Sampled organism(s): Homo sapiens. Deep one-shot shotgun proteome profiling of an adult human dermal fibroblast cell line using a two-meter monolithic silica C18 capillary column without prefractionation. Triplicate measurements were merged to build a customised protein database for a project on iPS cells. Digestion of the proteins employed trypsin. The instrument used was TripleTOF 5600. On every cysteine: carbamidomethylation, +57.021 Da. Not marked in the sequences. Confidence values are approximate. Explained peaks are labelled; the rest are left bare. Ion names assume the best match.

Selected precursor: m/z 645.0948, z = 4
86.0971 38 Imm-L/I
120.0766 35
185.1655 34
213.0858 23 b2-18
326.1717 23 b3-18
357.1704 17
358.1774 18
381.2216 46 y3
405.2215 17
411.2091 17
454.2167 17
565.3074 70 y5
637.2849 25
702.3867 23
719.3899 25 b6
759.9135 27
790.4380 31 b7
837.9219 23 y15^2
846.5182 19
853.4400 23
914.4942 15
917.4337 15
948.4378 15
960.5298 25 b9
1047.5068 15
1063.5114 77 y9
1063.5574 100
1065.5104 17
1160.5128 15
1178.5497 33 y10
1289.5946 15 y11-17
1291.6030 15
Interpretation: ETLVLYALGVVLQDPNTWPSPHK 90%
Chemical formula: C120H185N29O34
Theoretical neutral mass: 2576.3639 Da
Bond coverage: 8 of 22
Species: Homo sapiens